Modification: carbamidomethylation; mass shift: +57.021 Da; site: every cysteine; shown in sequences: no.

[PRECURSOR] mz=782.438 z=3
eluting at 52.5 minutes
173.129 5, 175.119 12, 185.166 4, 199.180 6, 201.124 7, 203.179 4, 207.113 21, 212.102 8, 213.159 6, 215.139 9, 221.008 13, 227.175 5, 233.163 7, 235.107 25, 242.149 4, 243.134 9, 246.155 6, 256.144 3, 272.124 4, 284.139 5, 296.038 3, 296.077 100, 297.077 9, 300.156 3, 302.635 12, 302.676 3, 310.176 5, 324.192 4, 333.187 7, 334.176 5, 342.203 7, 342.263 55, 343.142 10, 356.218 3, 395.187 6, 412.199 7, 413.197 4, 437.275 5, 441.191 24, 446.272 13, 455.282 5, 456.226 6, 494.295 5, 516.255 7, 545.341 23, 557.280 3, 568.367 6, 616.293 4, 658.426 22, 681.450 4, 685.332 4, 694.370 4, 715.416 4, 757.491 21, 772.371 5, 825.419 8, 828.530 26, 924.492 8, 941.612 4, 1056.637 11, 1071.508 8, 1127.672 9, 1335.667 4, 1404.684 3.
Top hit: SFVPNMITGASIADIAVLVISAR
Probability: 0.99
Modifications: none | Intensity explained: 35% | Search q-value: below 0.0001 | Source protein: G1 to s phase transition protein (EmuJ_000136000, A0A087VZA5) | Residues: 196-218 | Residues the ladder does not order: S1-F2, P4-I12
Fragment assignments: y1 175.119, a2 207.113, b2 235.107, y2 246.155, IAD internal 300.156, y3 333.187, b3 334.176, PNM internal 343.142, y4 446.272, PNMI internal 456.226, y5 545.341, y6 658.426, y7 757.491, b7-NH3 772.371, y8 828.530, y9 941.612, y10 1056.637, y11 1127.672, b14 1404.684

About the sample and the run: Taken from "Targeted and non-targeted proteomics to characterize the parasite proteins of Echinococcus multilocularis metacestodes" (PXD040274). The sample originates from Echinococcus multilocularis. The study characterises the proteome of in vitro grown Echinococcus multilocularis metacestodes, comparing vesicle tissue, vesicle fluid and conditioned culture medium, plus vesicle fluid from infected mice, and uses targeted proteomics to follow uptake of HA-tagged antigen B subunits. The sample: material: metacestode vesicle tissue; method: nanoLC C18, Q Exactive, data-dependent label-free. Digestion was done with trypsin. Fragmented by HCD.